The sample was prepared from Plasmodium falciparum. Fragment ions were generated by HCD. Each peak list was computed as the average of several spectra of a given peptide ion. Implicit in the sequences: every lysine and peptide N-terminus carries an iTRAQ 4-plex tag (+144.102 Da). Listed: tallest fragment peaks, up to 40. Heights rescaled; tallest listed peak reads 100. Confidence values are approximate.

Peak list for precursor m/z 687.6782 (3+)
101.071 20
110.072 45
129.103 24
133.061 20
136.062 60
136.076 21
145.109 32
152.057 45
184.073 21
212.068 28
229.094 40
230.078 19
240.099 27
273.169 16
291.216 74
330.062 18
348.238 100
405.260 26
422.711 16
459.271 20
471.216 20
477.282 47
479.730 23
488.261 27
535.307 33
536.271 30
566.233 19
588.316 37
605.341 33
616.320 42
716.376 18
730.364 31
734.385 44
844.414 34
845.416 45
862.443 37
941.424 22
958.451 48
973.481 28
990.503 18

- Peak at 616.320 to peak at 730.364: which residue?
  The observed gap, 114.044, agrees with the residue mass of asparagine (N), 114.043.

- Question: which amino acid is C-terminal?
  Lysine, K.

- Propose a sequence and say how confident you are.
  1) QTNQNNNLQQEQEGK: high

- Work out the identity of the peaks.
  101.071 → immonium Q
145.109 → intact tag
229.094 → int NN
273.169 → b1
291.216 → y1
348.238 → y2
459.271 → y3-H2O
477.282 → y3
488.261 → b3
588.316 → y4-NH3
605.341 → y4
616.320 → b4
716.376 → y5-H2O
730.364 → b5
734.385 → y5
844.414 → b6
845.416 → y6-NH3
862.443 → y6
941.424 → b7-NH3
958.451 → b7
973.481 → y7-NH3
990.503 → y7